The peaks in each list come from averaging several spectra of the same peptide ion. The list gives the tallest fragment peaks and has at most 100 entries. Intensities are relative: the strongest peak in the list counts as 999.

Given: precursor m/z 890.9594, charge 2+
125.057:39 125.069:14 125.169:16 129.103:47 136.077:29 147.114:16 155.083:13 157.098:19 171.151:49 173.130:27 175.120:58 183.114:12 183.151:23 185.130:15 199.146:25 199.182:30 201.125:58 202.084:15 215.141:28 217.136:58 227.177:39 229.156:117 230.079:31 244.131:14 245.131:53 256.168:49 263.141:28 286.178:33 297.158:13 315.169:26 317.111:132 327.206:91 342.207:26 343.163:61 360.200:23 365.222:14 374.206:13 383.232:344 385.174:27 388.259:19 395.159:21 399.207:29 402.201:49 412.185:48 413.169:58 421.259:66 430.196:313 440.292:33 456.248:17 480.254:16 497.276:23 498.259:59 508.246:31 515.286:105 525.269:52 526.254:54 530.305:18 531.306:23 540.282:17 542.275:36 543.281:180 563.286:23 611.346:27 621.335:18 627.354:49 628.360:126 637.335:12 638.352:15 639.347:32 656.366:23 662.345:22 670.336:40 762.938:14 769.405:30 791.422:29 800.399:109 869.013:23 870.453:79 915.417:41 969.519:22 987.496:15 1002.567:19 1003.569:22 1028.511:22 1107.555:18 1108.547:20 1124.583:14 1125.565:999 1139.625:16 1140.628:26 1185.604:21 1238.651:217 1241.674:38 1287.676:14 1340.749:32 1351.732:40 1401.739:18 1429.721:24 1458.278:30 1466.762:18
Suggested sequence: ISNDIIPIDYTDFVR [secure, 99%]
Mods: none | Share of listed intensity explained: 56%
Identified fragments: 1125.565 y9+, 430.196 b4+, 1238.651 y10+, 543.281 b5+, 317.111 int(SND), 800.399 y6+, 515.286 a5+, 421.259 y3+, 343.163 int(NDI), 175.120 y1+, 201.125 b2+, 413.169 b4-NH3+, 526.254 b5-NH3+, 525.269 b5-H2O+, 402.201 a4+, 412.185 b4-H2O+, 1351.732 y11+, 227.177 int(II), 230.079 int(ND), 199.182 int(II-CO), 136.077 Imm-Y, 173.130 a2+, 342.207 int(DII), 315.169 b3+, 563.286 y9++, 656.366 b6+, 1028.511 y8+, 1108.547 y9-NH3+, 1466.762 y12+, 1107.555 y9-H2O+, 456.248 int(NDII), 638.352 b6-H2O+, 202.084 int(SN), 297.158 b3-H2O+, 637.335 y5+, 183.114 b2-H2O+

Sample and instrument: The sample analysed here came from Escherichia coli. MS2 fragmentation method: HCD.